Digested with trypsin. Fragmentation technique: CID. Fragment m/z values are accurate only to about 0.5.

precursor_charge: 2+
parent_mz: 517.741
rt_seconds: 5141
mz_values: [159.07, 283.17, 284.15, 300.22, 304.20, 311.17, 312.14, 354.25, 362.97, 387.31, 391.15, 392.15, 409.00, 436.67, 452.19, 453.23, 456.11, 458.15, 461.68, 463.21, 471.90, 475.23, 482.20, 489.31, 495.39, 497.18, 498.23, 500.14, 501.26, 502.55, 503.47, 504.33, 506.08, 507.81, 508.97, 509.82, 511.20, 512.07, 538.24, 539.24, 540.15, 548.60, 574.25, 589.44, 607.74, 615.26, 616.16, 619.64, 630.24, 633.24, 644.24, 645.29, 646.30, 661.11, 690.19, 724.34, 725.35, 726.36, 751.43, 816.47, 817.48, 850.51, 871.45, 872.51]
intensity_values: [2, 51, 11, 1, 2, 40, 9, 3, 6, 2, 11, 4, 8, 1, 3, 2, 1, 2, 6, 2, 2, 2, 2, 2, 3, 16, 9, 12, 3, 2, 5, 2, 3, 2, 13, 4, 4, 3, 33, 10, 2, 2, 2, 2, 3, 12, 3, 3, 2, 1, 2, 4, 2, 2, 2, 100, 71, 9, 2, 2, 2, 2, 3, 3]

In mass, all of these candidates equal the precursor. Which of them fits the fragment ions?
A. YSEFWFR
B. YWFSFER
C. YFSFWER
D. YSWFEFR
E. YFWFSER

Option E: YFWFSER.

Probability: 0.95
Identified fragments:
mz,ion
159.07,immonium W
283.17,a2
304.20,y2
311.17,b2
391.15,y3
392.15,y3+i
497.18,b3
508.97,prec-H2O(2+)
538.24,y4
539.24,y4+i
644.24,b4
724.34,y5
871.45,y6